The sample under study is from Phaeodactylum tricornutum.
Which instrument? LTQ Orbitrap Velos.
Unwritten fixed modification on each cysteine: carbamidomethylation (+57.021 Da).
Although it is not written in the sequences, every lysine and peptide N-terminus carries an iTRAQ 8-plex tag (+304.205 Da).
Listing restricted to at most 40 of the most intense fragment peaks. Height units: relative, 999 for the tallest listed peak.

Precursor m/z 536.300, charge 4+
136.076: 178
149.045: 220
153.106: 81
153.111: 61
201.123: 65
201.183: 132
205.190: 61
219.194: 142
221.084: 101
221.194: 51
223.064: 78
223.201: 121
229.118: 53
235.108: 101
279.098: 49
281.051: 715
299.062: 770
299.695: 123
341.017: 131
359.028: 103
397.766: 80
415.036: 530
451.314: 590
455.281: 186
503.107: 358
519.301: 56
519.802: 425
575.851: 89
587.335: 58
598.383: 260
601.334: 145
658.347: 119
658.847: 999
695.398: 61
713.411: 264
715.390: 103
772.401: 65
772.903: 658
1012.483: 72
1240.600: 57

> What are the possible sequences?
#1 GKDEYDLDFK, 0.99

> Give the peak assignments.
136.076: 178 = imm. Y
149.045: 220 = n/a
153.106: 81 = n/a
153.111: 61 = n/a
201.123: 65 = int DL-CO
201.183: 132 = n/a
205.190: 61 = n/a
219.194: 142 = n/a
221.084: 101 = n/a
221.194: 51 = n/a
223.064: 78 = n/a
223.201: 121 = n/a
229.118: 53 = int DL
235.108: 101 = n/a
279.098: 49 = int YD
281.051: 715 = n/a
299.062: 770 = n/a
299.695: 123 = y2++
341.017: 131 = n/a
359.028: 103 = n/a
397.766: 80 = b2++
415.036: 530 = n/a
451.314: 590 = y1+
455.281: 186 = b3++
503.107: 358 = n/a
519.301: 56 = n/a
519.802: 425 = b4++
575.851: 89 = n/a
587.335: 58 = n/a
598.383: 260 = y2+
601.334: 145 = b5++
658.347: 119 = n/a
658.847: 999 = b6++
695.398: 61 = y3-H2O+
713.411: 264 = y3+
715.390: 103 = b7++
772.401: 65 = n/a
772.903: 658 = b8++
1012.483: 72 = n/a
1240.600: 57 = n/a

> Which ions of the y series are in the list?
y1, y2 and y3.